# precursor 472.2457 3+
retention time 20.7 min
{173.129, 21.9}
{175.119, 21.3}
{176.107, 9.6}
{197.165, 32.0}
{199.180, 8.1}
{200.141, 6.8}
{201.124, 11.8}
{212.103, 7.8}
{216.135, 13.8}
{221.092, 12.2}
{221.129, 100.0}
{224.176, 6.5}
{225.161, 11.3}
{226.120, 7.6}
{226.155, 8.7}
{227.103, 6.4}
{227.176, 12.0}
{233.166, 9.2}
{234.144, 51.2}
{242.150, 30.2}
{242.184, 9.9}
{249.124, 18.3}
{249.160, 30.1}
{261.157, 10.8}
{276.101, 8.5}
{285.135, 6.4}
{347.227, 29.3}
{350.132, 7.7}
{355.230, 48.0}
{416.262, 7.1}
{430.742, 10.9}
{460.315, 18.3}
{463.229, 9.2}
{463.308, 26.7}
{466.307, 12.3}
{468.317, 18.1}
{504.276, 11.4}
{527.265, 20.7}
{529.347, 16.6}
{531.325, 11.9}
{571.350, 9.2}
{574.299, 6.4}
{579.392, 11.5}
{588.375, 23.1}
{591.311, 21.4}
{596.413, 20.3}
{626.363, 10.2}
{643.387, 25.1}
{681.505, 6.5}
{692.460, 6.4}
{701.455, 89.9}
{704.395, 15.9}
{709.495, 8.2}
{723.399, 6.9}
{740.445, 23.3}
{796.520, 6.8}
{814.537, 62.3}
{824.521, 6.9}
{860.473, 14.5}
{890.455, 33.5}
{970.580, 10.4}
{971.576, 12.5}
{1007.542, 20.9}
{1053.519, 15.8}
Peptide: TFLYGELSN(+0.98)KNK, 0.85; TFLYGELSNKN(+0.98)K, 0.10
Same sequence; the site is what is uncertain.
Mods: deamidation on N9
Chemical formula: C64H99N15O21
Calculated mass: 1413.7140 Da
Error: +0.9 ppm
Intensity explained: 21%
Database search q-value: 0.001
Source protein: A-kinase anchor protein 4 (AKAP4, A0A8U0MUB6)
Neutral mass: 1413.715 Da
Stretches of unproven order: T1-F2, G5-E6, N9-K10, N11-K12
Labelled peaks (first sequence):
221.13 → a2
249.12 → b2
261.16 → y2
350.13 → int YGE
504.28 → y4
527.27 → y9^2+
591.31 → y5
704.40 → y6
890.46 → y8
1053.52 → y9

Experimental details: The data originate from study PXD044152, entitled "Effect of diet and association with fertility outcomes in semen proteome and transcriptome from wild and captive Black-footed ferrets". The sample was taken from Mustela nigripes. Sample details: material: semen (pooled by diet group); method: C18 nanoLC 60 min, Orbitrap Exploris 480, data-dependent acquisition. The peptides come from proteins digested with trypsin.